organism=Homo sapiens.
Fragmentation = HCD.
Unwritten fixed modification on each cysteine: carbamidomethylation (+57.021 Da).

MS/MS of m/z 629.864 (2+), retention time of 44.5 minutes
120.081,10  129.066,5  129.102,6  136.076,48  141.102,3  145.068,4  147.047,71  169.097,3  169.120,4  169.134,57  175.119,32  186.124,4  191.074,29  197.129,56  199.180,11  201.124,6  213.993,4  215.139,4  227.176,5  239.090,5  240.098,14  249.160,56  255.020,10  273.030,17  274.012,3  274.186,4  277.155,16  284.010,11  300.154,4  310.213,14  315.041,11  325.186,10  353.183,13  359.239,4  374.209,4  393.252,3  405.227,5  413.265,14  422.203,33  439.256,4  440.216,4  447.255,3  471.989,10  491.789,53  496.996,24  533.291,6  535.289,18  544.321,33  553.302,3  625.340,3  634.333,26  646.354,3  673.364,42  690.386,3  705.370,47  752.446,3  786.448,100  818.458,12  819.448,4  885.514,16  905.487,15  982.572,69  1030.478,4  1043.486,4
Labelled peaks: 175.119 = y1, 359.239 = y3, 544.321 = y5, 673.364 = y6, 786.448 = y7, 885.514 = y8, 982.572 = y9, 491.789 = y9++, 277.155 = b2, 374.209 = b3, 249.160 = a2, 169.134 = internal-PV-CO, 197.129 = internal-PV, 300.154 = internal-LEG, 310.213 = internal-LPV, 439.256 = internal-PVLE, 136.076 = Imm-Y
Best match: YLPVLEGQALR
Conf.: firm, 99%
Chemical formula: C58H95N15O16
Calculated mass: 1257.7081 Da
From protein: Sialic acid-binding Ig-like lectin 5 (SIGLEC5, O15389)
Residues: 256-266
Organism: Homo sapiens
Precursor neutral mass: 1257.713 Da
Residues whose order the peaks leave open: Y1-L2, G7-Q8, A9-L10